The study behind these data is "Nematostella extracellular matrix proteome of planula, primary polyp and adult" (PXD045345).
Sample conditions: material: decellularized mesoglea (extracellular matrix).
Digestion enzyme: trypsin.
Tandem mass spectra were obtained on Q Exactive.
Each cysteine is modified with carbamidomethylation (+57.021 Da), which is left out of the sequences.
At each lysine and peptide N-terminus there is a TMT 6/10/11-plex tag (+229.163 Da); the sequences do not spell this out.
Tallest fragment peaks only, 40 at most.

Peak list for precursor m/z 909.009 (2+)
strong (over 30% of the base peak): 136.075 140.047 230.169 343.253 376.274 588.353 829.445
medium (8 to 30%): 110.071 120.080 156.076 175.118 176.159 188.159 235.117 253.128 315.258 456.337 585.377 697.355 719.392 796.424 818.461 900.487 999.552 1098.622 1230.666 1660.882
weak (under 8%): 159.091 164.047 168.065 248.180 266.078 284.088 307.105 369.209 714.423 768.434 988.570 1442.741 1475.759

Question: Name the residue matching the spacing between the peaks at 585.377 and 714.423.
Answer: The gap is 129.046, which matches glutamate (E), residue mass 129.043.

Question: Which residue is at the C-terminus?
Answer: Lysine [K].

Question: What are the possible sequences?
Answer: LLEEDAVVMPDK
Estimated probability: 99%

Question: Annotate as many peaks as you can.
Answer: [(376.274, "y1"), (588.353, "y3"), (719.392, "y4"), (818.461, "y5"), (988.570, "y7"), (343.253, "b1"), (456.337, "b2"), (585.377, "b3"), (714.423, "b4"), (829.445, "b5"), (900.487, "b6"), (999.552, "b7"), (1098.622, "b8"), (315.258, "a1"), (230.169, "intact tag")]

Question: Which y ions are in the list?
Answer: y1, y3, y4, y5 and y7.

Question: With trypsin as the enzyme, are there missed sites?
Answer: It has none.

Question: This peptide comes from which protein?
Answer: RNA polymerase II-associated factor 1 homolog (NEMVEDRAFT_v1g99040, A7RZS5), residues 85 to 96.

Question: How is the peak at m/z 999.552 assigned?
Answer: m/z 999.552 is labelled b7, which refers to the first 7 residues (LLEEDAV), charge 1+.